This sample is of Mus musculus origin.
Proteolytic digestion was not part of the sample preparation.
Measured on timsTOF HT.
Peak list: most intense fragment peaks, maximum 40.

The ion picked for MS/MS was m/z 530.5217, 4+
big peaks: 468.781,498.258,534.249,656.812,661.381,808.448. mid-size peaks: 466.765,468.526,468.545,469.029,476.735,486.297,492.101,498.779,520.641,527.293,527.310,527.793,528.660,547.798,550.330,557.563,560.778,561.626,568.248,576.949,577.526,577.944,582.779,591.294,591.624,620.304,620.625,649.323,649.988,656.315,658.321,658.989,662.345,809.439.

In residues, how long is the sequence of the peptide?
16 residues.

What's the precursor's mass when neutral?
Subtract 1.00728 from the m/z and multiply the result by 4: 2118.058 Da.

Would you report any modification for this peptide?
No.

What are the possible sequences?
ARRFEYEDPFFNRMLK
Certainty: 99%
Close rivals: none

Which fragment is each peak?
661.381 y5, 808.448 y6, 476.735 b7++, 534.249 b8++, 582.779 b9++, 656.315 b10++, 576.949 b13+++, 620.625 b14+++, 658.321 b15+++, 662.345 int(PFFNR)